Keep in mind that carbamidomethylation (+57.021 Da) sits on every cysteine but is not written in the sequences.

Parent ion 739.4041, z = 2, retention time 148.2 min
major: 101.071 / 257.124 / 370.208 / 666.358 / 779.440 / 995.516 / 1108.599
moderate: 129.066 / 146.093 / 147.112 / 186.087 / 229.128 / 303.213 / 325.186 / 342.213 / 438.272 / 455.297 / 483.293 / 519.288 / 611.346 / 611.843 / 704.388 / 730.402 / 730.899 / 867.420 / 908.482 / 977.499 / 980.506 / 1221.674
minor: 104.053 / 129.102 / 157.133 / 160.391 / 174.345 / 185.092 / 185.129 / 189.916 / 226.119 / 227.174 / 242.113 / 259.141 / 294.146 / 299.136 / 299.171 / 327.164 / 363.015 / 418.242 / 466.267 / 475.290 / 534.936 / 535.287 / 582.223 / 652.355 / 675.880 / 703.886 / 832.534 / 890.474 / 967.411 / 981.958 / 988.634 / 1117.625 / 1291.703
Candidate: AGQLLSELFTN[Deamidated]RK 0.90 / AGQLISELFTN[Deamidated]RK 0.10
Modified residues: deamidation on N11
Molecular formula: C65H108N18O21
Calculated mass: 1476.7936 Da
Precursor mass error: +0.0 ppm
Matched intensity: 83%
Cleavages seen: 12 of 12
Neutral mass: 1476.794 Da
Order taken from the database: none
Fragment ions for the leading candidate: 147.11 = y1, 303.21 = y2, 418.24 = y3, 519.29 = y4, 666.36 = y5, 779.44 = y6, 908.48 = y7, 995.52 = y8, 1108.60 = y9, 1221.67 = y10, 611.35 = y10^2, 703.89 = y12^2, 129.07 = b2, 257.12 = b3, 370.21 = b4, 483.29 = b5, 129.10 = y1-H2O, 890.47 = y7-H2O, 977.50 = y8-H2O, 466.27 = b5-NH3, 101.07 = a2, 229.13 = a3, 342.21 = a4, 455.30 = a5, 730.40 = precursor-H2O^2, 186.09 = int GQ, 227.17 = int LL, 299.17 = int GQL, 611.84 = y10^2+i, 730.90 = precursor-H2O^2+i

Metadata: The origin of the sample is Homo sapiens. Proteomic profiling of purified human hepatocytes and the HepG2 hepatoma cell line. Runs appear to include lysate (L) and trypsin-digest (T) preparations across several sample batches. Recorded for this sample: method: Q Exactive, LC-MS/MS. The digesting enzyme was trypsin. Peptide fragmentation: HCD.